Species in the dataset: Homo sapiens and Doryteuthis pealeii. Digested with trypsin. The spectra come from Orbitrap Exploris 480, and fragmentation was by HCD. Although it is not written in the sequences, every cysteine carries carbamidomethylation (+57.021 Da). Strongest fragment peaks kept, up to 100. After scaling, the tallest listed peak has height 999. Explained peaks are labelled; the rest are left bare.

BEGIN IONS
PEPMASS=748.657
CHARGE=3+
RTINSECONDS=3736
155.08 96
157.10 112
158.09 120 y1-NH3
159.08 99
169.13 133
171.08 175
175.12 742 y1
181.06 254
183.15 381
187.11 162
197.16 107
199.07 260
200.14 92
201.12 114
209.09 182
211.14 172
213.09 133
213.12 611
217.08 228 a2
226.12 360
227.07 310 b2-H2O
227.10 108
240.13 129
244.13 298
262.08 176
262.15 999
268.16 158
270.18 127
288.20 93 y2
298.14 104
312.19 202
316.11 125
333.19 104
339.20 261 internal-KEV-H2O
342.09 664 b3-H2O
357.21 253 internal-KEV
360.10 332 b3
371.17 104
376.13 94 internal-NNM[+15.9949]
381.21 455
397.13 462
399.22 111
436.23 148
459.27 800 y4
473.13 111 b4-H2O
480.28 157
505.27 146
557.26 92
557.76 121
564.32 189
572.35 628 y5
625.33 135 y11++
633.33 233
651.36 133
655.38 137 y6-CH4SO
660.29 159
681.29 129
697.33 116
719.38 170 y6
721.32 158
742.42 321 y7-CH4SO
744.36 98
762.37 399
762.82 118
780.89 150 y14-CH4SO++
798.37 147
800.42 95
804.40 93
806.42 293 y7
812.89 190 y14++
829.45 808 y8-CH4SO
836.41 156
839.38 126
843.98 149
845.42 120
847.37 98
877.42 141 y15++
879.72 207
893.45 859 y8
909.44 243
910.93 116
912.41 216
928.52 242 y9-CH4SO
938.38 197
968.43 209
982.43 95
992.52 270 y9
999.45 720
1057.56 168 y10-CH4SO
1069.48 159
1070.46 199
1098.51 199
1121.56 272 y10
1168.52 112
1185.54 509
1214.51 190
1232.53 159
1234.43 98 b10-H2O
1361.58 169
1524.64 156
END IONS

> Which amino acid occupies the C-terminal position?
R, arginine.

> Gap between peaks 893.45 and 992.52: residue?
The residue mass of valine (V) is 99.07, which matches the gap of 99.07.

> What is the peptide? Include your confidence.
EDDMENNM[+15.9949]KEVSSM[+15.9949]IGNLR
ID confidence: 0.99

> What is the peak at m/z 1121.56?
m/z 1121.56 is assigned as y10, that is, the last 10 residues (EVSSMIGNLR), charge 1+.

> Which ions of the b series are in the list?
b3.

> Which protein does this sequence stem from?
Synaptosomal-associated protein (Q8T3S4, Doryteuthis pealeii), residues 150 to 168.